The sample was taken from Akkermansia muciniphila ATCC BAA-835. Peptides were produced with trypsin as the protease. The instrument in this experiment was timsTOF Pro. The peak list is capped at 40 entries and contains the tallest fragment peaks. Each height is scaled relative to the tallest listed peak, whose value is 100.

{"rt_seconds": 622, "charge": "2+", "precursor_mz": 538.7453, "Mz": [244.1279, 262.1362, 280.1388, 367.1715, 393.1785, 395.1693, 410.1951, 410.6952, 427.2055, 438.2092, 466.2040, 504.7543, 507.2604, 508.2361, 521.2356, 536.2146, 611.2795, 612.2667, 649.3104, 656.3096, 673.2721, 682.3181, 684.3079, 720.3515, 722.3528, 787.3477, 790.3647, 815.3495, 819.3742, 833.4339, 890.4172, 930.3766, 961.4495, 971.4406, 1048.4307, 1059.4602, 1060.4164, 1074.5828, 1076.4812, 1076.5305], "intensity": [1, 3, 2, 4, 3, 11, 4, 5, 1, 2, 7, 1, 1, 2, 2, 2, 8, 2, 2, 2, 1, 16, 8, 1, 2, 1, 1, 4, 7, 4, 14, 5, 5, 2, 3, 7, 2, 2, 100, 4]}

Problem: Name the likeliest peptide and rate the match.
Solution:
#1 DAAHAAFMDK	99%

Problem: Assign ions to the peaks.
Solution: y2 at 262.1362, y3 at 393.1785, y5 at 611.2795, y6 at 682.3181, y7 at 819.3742, y7^2 at 410.1951, y8 at 890.4172, y9 at 961.4495, b4 at 395.1693, b5 at 466.2040, b7 at 684.3079, b8 at 815.3495, b9 at 930.3766, y2-H2O at 244.1279, a4 at 367.1715, a5 at 438.2092, a7 at 656.3096, a8 at 787.3477, prec at 1076.4812, AAH internal at 280.1388, HAAF internal at 427.2055

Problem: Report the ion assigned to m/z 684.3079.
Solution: m/z 684.3079 represents b7, namely the first 7 residues (DAAHAAF), charge 1+.